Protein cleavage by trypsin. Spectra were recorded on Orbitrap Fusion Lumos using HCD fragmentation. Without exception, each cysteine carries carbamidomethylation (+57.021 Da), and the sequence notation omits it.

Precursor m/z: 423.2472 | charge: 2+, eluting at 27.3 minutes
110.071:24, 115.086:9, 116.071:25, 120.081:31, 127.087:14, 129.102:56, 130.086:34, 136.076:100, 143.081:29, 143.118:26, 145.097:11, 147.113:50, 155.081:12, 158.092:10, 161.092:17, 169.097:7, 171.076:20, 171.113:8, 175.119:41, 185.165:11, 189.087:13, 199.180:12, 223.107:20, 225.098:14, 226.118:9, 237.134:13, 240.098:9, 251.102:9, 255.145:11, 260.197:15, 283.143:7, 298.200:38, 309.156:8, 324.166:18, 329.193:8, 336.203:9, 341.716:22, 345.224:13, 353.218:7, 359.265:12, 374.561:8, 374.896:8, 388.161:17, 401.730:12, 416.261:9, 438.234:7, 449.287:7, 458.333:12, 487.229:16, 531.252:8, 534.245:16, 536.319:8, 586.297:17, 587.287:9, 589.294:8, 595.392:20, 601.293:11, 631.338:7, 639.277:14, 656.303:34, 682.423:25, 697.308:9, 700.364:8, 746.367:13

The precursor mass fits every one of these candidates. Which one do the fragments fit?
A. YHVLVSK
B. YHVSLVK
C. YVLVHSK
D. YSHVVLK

The peptide is YSHVVLK (D). Matched ions (b and y): 3 for A, 5 for B, 3 for C and 12 for D.

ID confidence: 0.99
Identified fragments:
110.071: Imm-H
129.102: y1-H2O
130.086: y1-NH3
136.076: Imm-Y
147.113: y1
223.107: a2
251.102: b2
260.197: y2
298.200: y5(2+)
324.166: int SHV
336.203: int HVV
341.716: y6(2+)
359.265: y3
388.161: b3
449.287: int HVVL
458.333: y4
487.229: b4
586.297: b5
595.392: y5
682.423: y6